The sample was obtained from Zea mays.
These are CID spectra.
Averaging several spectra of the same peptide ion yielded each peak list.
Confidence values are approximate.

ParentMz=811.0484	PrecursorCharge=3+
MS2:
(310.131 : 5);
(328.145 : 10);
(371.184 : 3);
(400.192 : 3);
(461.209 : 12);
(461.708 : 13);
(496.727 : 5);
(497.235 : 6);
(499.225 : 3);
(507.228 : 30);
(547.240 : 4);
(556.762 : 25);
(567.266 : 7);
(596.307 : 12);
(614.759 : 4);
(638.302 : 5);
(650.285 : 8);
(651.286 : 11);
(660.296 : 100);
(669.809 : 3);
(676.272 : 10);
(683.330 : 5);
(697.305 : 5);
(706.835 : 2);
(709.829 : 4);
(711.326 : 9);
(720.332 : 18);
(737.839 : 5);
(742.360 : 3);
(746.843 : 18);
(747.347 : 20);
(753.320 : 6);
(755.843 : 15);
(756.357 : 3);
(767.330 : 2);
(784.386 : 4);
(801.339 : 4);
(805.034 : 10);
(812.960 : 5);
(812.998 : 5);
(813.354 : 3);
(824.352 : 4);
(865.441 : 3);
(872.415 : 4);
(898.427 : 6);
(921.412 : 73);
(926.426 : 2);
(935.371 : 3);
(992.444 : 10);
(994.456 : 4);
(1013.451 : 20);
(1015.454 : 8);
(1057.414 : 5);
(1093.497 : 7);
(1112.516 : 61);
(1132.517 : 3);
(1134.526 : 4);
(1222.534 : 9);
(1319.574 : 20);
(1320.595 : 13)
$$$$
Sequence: RPDGAVSTNDVPETAPADGQFMR
Match confidence: near certain
Other contenders: none
Backbone bonds with an ion: 14 of 22
Peak labels: y12 2+ at 660.30, y8 at 921.41, b11 at 1112.52, b10 2+ at 507.23, b11 2+ at 556.76, y12 at 1319.57, b15-NH3 2+ at 747.35, b10 at 1013.45, b15-H2O 2+ at 746.84, b14 2+ at 720.33, b15 2+ at 755.84, y8 2+ 13C at 461.71, b13-H2O at 1320.60, y8 2+ at 461.21, b6 at 596.31, y12-H2O 2+ at 651.29, y9 at 992.44, int(PET) at 328.15, precursor-H2O 3+ at 805.03, y11 at 1222.53, b14-H2O 2+ at 711.33, int(PETAPA) at 567.27, y10 at 1093.50, b5 at 497.24, b9 at 898.43, y6 at 753.32, y5 at 638.30, b7 at 683.33, y9 2+ at 496.73, int(PET-H2O) at 310.13, b8 at 784.39, y7 at 824.35, y13 2+ at 709.83, y19-H2O 2+ at 994.46, b13 2+ at 669.81, b15 2+ 13C at 756.36